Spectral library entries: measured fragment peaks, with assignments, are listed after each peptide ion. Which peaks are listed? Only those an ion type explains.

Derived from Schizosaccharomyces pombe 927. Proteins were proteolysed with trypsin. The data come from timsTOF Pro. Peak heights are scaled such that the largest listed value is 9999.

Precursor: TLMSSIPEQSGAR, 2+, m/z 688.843
mz[744.363] = 9999 <y7>
mz[1031.510] = 2654 <y10>
mz[857.453] = 1561 <y8>
mz[518.265] = 1020 <y5>
mz[727.333] = 915 <y7-NH3>
mz[215.139] = 886 <b2>
mz[633.322] = 878 <b6>
mz[415.206] = 848 <b4-H2O>
mz[944.474] = 773 <y9>
mz[679.842] = 510 <precursor-H2O++>
mz[245.130] = 507 <int LM>
mz[502.240] = 465 <b5-H2O>
mz[433.213] = 390 <b4>
mz[605.329] = 360 <a6>
mz[373.181] = 327 <y4-NH3>
mz[500.255] = 308 <y5-H2O>
Conf.: 99%

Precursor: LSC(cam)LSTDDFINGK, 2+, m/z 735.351
mz[996.466] = 9999 <y9>
mz[361.153] = 3027 <b3>
mz[1109.547] = 2459 <y10>
mz[578.332] = 2123 <y5>
mz[431.263] = 1979 <y4>
mz[343.143] = 1919 <b3-H2O>
mz[318.176] = 1582 <y3>
mz[635.300] = 1578 <y11++>
mz[693.364] = 1349 <y6>
mz[474.240] = 1228 <b4>
mz[419.145] = 1182 <int STDD>
mz[808.381] = 1105 <y7>
mz[909.435] = 1061 <y8>
mz[979.450] = 995 <y9-NH3>
mz[678.796] = 691 <y12++>
mz[414.233] = 614 <y4-NH3>
mz[1091.538] = 501 <y10-H2O>
mz[333.154] = 460 <a3>
mz[274.123] = 410 <int C(cam)L>
mz[777.344] = 381 <b7>
mz[561.272] = 360 <b5>
mz[456.234] = 324 <b4-H2O>
mz[248.073] = 310 <int SC(cam)>
mz[498.731] = 300 <y9++>
mz[726.850] = 297 <precursor-NH3++>
Conf.: 99%